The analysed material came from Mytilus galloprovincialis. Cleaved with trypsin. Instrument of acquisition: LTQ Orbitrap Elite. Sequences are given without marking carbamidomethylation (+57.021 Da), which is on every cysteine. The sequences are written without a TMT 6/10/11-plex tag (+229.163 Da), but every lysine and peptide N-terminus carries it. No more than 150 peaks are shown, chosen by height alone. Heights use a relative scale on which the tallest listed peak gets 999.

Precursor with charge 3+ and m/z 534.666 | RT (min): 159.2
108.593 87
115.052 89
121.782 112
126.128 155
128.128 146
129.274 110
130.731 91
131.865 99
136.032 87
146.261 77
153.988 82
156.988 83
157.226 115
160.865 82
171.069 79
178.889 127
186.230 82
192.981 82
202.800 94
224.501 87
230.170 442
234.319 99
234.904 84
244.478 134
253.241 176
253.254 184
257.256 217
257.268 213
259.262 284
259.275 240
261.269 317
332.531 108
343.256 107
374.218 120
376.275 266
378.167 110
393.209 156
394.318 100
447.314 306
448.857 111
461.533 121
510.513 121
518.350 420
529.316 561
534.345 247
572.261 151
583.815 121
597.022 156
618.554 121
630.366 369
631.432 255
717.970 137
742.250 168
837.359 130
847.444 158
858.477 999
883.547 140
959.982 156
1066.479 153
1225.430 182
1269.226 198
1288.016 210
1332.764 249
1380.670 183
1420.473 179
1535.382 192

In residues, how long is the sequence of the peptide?
11 amino acid residues.

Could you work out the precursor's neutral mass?
That works out to 1600.976 Da: (m/z − 1.00728) × 3.

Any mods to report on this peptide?
No, nothing to report.

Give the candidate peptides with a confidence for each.
LADTLDIIAAK
Estimated probability: 99%

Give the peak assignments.
126.128 = tag reporter, 128.128 = tag reporter, 230.170 = whole tag, 343.256 = b1, 376.275 = y1, 447.314 = y2, 518.350 = y3, 529.316 = b3, 630.366 = b4, 631.432 = y4, 858.477 = b6

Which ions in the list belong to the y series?
y1, y2, y3 and y4.

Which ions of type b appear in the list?
b1, b3, b4 and b6.

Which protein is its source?
Uncharacterized protein (MGAL_10B063494, A0A8B6GCT2), residues 282 to 292.